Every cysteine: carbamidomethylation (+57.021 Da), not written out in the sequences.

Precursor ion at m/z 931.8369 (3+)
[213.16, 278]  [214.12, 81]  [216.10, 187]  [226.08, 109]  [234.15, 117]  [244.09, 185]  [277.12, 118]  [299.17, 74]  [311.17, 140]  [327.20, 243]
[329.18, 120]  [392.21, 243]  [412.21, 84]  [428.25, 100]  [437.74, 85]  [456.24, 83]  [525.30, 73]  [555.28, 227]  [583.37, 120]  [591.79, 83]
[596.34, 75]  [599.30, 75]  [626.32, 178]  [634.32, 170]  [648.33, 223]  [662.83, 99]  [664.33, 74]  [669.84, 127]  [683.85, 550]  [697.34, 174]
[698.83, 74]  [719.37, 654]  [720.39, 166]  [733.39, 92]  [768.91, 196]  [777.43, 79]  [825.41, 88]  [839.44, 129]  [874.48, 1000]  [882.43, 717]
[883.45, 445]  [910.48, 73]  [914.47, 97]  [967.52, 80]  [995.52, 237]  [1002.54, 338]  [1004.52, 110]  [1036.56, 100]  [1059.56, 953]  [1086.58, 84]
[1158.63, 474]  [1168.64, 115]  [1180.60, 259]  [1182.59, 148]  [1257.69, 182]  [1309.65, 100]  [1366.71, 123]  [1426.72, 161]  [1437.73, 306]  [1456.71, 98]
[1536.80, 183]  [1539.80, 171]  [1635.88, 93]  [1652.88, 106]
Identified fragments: [(777.43, "y_7+"), (874.48, "y_8+"), (437.74, "y_8++"), (1002.54, "y_10+"), (1059.56, "y_11+"), (1158.63, "y_12+"), (1257.69, "y_13+"), (591.79, "b_12++"), (648.33, "b_13++"), (1366.71, "b_14+"), (683.85, "b_14++"), (1437.73, "b_15+"), (719.37, "b_15++"), (1536.80, "b_16+"), (768.91, "b_16++"), (1635.88, "b_17+"), (914.47, "y_9-NH3+"), (213.16, "VL internal"), (327.20, "VVGA internal"), (555.28, "PSDLAA internal")]
Candidates, best first:
#1 AVLDEAGARPSDLAAVVVGAGPGPFTSLR: 0.90
Mods: none
Elemental formula: C123H201N35O39
Theoretical neutral mass: 2792.4821 Da
Explained intensity: 50%
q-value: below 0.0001
Taxon: Frankia alni
Order not shown by the fragments: A1-D12, A20-G21, G23-R29

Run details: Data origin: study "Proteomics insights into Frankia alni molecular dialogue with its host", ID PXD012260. Sample species: Frankia alni ACN14a. Recorded for this sample: strain: ACN14a. Enzyme: trypsin. These spectra were measured on Q Exactive.